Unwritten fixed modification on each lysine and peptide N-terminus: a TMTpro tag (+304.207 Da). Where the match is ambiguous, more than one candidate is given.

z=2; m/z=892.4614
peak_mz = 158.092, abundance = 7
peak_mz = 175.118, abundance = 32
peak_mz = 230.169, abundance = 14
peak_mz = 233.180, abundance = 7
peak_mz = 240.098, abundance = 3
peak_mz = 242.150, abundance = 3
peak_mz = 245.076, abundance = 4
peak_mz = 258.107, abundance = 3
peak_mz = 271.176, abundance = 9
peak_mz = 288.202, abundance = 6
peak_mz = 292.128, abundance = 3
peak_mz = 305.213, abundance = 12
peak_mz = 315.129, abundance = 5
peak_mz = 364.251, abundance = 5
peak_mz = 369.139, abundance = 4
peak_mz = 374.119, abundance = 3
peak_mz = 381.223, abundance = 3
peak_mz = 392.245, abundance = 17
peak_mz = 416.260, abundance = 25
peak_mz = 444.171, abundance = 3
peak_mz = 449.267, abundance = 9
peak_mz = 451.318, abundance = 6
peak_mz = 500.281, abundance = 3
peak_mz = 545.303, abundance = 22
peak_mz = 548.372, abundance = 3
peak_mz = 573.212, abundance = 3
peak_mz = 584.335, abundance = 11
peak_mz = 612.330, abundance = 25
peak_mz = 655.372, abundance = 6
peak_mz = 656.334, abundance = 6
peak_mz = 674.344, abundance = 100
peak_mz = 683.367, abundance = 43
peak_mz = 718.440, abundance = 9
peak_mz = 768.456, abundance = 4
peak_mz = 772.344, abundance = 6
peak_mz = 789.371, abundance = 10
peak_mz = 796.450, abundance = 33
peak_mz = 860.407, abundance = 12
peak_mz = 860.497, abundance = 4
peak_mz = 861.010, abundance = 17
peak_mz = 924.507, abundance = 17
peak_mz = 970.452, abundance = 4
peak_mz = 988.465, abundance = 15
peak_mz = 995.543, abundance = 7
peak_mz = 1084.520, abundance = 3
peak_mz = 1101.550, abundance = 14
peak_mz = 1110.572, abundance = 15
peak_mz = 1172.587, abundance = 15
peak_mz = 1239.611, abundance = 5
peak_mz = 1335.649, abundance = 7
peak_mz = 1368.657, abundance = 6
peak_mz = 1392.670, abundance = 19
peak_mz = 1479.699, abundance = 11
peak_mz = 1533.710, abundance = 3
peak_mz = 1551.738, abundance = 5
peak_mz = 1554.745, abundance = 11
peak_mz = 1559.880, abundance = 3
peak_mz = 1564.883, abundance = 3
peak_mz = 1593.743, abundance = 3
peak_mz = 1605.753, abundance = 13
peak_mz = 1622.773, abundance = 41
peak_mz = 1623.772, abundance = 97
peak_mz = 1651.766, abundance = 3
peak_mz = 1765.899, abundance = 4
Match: SGYAIQADEEQLR, 99%
PTMs: only the fixed ones; Formula: C70[13C]7H123N19[15N]2O27; Error: +0.5 ppm; Share of listed intensity explained: 69%; Protein: Nuclear pore complex protein Nup54 (Nup54, Q8BTS4); Location: 402-414; Order not fixed by the main ion series: none
Marked peaks: y5 674.344, b4 683.367, b5 796.450, y1 175.118, b3 612.330, y3 416.260, y4 545.303, y12 1392.670, b1 392.245, b6 924.507, b8 1110.572, y8 988.465, y10 1172.587, y9 1101.550, intact tag 305.213, y7 860.407, b11-NH3 1479.699, a3 584.335, y6 789.371, y2-NH3 271.176, b2 449.267, y1-NH3 158.092, y11 1335.649, b7 995.543, y2 288.202, y6-NH3 772.344, b10 1368.657, y5-H2O 656.334, a4 655.372, b9 1239.611, int(QAD) 315.129, a1 364.251, a5 768.456, y8-H2O 970.452, int(DE) 245.076, int(EQ) 258.107, int(GYA) 292.128, int(IQ) 242.150, int(EQ-H2O) 240.098, int(DEE) 374.119, y9-NH3 1084.520, int(QADE) 444.171

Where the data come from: This one is from Mus musculus. Sample conditions: strain: C57BL/6J; genotype: wild type; mixed in run: ages 6, 15, 24 and 30 months. Proteins were cut into peptides with trypsin. The data come from Orbitrap Fusion Lumos.